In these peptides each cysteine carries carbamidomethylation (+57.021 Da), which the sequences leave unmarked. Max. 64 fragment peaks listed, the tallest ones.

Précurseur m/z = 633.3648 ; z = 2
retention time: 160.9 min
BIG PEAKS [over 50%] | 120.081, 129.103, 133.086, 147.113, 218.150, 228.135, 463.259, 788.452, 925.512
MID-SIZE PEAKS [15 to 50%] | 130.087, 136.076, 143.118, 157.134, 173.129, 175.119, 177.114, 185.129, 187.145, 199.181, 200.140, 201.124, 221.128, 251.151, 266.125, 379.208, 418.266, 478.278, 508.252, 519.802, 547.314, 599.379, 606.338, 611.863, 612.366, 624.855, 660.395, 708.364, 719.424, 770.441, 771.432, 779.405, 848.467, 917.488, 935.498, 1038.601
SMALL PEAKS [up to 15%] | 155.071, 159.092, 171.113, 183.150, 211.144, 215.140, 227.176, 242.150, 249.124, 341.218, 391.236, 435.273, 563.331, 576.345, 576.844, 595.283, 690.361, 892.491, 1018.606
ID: (+43.01)-ALLHQLESLAK (almost certain)
Modifications: carbamylation on the N-terminus | Calculated monoisotopic mass: 1264.7139 Da | Explained intensity: 63% | Organism: Homo sapiens | Observed mass: 1264.715 Da | Order not shown by the fragments: none
Peak identities: 147.11 = y1; 218.15 = y2; 418.27 = y4; 547.31 = y5; 660.40 = y6; 788.45 = y7; 925.51 = y8; 463.26 = y8^2; 1038.60 = y9; 519.80 = y9^2; 576.35 = y10^2; 228.14 = b2; 341.22 = b3; 478.28 = b4; 606.34 = b5; 719.42 = b6; 848.47 = b7; 935.50 = b8; 129.10 = y1-18; 130.09 = y1-17; 201.12 = y2-17; 770.44 = y7-18; 771.43 = y7-17; 917.49 = b8-18; 200.14 = a2; 624.86 = prec-17^2; 157.13 = internal LA-28; 185.13 = internal LA; 199.18 = internal LL-28; 227.18 = internal LL; 242.15 = internal QL; 251.15 = internal LH; 266.13 = internal HQ; 379.21 = internal LHQ; 508.25 = internal HQLE; 576.84 = y10^2 13C

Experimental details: The sample was obtained from Homo sapiens. Sample conditions: run type: fraction series; strain: HEK293; material: cells; dose: 250 µg peptide; fraction: 04. Digestion: trypsin. The technique used to fragment the peptides was HCD.